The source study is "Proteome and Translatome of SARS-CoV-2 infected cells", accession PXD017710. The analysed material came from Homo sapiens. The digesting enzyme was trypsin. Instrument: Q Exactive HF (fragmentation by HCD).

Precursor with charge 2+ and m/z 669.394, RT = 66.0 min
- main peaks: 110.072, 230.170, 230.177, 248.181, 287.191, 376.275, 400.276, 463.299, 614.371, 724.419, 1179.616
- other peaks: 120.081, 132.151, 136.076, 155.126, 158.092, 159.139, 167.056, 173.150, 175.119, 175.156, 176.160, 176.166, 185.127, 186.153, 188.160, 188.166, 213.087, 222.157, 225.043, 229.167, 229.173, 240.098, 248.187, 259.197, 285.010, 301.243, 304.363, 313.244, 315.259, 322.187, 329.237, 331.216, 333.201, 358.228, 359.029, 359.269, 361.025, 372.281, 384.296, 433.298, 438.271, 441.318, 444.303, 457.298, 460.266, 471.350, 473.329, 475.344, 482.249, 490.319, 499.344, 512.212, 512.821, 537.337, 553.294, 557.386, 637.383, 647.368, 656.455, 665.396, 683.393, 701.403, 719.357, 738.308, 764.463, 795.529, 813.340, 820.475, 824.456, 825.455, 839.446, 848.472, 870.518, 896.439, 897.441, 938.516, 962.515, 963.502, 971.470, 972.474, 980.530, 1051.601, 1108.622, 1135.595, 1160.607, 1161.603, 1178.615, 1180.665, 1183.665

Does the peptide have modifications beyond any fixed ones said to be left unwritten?
Yes, the peptide has a TMT 6/10/11-plex tag on the N-terminus and a TMT 6/10/11-plex tag on K8.

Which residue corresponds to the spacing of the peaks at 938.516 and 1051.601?
Difference 113.085, in line with leucine or isoleucine (L/I) (residue mass 113.084).

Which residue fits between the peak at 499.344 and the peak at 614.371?
Delta = 115.027; match: aspartate (D) (residue mass 115.027).

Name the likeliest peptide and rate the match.
(tmt)-GLVDSFNK(tmt) (almost certain)

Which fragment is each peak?
230.170 is cleaved tag | 614.371 is b4 | 376.275 is y1 | 400.276 is b2 | 724.419 is y4 | 287.191 is b1 | 372.281 is a2 | 499.344 is b3 | 839.446 is y5 | 701.403 is b5 | 120.081 is imm F | 490.319 is y2 | 637.383 is y3 | 820.475 is a6 | 259.197 is a1 | 471.350 is a3 | 938.516 is y6 | 848.472 is b6 | 962.515 is b7 | 1051.601 is y7 | 683.393 is b5-H2O

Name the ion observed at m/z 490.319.
The identity of the m/z 490.319 peak is y2: the last 2 residues (NK), charge 1+.

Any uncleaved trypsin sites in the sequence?
No missed cleavages.

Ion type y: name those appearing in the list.
y1, y2, y3, y4, y5, y6 and y7.